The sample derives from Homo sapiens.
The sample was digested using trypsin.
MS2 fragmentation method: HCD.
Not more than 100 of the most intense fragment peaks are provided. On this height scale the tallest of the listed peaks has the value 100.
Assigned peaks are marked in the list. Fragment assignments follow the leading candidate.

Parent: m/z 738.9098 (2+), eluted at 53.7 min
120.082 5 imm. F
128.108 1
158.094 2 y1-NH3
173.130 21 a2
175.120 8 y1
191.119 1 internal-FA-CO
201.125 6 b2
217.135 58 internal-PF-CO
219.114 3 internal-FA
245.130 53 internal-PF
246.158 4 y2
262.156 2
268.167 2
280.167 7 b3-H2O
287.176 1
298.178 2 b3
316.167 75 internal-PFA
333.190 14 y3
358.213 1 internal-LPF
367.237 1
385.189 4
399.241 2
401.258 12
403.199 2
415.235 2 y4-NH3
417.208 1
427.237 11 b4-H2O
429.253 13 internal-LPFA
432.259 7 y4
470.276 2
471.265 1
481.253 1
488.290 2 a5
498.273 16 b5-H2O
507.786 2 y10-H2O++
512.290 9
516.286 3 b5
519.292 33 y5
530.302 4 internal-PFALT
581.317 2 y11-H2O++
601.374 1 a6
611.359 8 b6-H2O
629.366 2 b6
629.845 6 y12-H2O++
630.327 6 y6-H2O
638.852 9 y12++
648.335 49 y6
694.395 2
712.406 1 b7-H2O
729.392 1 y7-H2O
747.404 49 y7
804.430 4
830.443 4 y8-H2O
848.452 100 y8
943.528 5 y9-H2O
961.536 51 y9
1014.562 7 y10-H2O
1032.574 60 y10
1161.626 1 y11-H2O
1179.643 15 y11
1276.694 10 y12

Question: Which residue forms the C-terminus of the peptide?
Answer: That is arginine (R).

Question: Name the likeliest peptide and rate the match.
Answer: SLPFALTVESVSAR, high, 99%